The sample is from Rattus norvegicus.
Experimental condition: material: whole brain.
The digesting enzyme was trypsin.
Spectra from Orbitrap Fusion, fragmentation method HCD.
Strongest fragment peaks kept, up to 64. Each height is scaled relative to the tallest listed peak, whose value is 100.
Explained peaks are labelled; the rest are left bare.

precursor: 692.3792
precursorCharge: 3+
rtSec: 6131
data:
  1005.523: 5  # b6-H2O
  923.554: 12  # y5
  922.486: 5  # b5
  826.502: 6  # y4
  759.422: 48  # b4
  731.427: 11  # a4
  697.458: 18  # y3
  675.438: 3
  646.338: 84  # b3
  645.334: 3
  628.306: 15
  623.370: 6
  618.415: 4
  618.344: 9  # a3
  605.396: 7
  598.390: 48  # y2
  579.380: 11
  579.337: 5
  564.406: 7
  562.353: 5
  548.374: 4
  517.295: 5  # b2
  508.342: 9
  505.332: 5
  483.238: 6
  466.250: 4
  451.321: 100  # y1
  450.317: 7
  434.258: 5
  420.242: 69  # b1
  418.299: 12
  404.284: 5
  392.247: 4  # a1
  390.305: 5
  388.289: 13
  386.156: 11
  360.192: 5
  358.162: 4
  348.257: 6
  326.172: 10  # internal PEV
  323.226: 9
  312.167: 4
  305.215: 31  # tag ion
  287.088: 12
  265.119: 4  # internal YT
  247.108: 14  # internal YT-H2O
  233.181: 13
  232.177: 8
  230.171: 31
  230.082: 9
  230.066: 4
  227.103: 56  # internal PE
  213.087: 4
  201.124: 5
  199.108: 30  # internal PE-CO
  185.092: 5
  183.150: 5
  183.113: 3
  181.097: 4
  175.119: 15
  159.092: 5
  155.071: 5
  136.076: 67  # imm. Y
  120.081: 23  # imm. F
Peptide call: (tmtpro)-DPEIYTEPEVFK(tmtpro) - near certain, 99%
Theoretical neutral mass: 2074.1120 Da
Precursor mass error: +1.8 ppm
Cleavages seen: 10 of 11
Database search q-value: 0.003
Precursor neutral mass: 2074.116 Da
Order not fixed by the main ion series: T6-E7